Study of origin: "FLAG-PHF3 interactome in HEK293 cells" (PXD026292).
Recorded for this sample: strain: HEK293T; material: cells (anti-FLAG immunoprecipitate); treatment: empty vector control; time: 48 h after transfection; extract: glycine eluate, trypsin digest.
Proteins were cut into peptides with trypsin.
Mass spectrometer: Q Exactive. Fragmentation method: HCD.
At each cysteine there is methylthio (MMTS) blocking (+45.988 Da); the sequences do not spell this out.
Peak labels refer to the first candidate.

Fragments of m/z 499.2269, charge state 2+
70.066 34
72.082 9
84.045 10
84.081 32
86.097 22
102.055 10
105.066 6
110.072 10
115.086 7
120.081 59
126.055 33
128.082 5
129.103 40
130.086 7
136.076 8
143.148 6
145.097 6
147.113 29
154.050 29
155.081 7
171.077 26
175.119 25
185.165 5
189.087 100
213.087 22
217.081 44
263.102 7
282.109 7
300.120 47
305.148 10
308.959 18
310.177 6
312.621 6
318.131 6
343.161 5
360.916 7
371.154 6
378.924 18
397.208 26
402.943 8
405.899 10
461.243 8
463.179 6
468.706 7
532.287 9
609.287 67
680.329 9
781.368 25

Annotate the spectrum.
189.087 = a2; 609.287 = y5; 300.120 = b3-H2O; 217.081 = b2; 129.103 = y1-H2O; 70.066 = immonium P; 84.081 = immonium K-NH3; 147.113 = y1; 397.208 = y3; 781.368 = y7; 213.087 = int PD; 102.055 = immonium E; 305.148 = y5²⁺; 84.045 = immonium E-H2O; 680.329 = y6; 136.076 = immonium Y; 130.086 = y1-NH3; 310.177 = y2; 371.154 = b4-H2O; 318.131 = b3; 463.179 = int PDSY

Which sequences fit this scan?
SETAPDSYK
Posterior probability: 99%